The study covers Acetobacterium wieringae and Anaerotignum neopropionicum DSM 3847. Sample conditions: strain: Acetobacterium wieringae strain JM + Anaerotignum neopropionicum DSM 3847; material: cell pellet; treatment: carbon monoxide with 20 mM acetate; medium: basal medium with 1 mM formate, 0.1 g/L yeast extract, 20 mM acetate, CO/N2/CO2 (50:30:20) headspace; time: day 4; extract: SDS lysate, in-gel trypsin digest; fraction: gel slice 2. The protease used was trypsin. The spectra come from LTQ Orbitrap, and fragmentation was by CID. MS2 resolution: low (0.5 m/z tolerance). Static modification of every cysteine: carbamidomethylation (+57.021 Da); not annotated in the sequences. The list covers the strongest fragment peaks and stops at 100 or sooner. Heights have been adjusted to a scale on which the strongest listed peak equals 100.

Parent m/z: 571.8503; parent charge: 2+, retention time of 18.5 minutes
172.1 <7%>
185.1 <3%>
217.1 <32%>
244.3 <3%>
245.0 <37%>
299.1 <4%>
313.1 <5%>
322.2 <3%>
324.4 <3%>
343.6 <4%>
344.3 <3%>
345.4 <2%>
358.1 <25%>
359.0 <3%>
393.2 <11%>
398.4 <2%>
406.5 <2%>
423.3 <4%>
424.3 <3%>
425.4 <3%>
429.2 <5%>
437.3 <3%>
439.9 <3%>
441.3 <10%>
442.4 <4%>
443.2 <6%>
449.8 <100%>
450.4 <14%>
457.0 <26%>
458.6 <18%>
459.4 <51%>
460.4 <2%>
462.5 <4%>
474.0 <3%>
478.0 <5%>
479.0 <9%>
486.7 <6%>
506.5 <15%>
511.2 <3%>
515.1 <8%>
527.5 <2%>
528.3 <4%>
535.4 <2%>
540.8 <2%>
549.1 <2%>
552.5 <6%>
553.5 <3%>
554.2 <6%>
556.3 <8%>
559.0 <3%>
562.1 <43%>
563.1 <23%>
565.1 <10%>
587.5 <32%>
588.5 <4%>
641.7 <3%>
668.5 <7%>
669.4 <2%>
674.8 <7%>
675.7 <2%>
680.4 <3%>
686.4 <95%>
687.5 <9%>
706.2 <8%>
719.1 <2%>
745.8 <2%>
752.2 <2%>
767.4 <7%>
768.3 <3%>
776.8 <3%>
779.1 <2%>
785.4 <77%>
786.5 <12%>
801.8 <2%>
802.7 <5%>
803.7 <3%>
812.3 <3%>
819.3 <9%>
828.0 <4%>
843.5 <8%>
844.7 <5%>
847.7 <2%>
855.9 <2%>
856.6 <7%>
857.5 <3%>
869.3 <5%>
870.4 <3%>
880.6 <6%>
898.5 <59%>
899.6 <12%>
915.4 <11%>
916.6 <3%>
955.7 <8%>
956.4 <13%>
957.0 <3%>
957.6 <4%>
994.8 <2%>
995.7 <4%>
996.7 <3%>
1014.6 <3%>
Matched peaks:
- y4+, 459.4
- y5+ +K, 587.5
- y6+ +V, 686.4
- y7+ +V, 785.4
- y7++, 393.2
- y8+ +I, 898.5
- y8++, 449.8
- y9++ +I, 506.5
- b2+ +MI, 245.0
- b3+ +I, 358.1
- b4+ +V, 457.0
- b5+ +V, 556.3
- y7-H2O+, 767.4
- a2+, 217.1
- a4+, 429.2
- b3+ M+1, 359.0
- y4+ M+1, 460.4
- y5+ M+1, 588.5
- y6+ M+1, 687.5
- y7+ M+1, 786.5
- y8+ M+1, 899.6
Top hit: MIIVVKPNTK, almost certain, 99%
PTMs: none; Calculated mass: 1141.6893 Da; Error: -2.8 ppm; Backbone bonds with an ion: 6 of 9; Source protein: 3-deoxy-7-phosphoheptulonate synthase (aroF, A0A1F2PIE3); Measured neutral mass: 1141.686 Da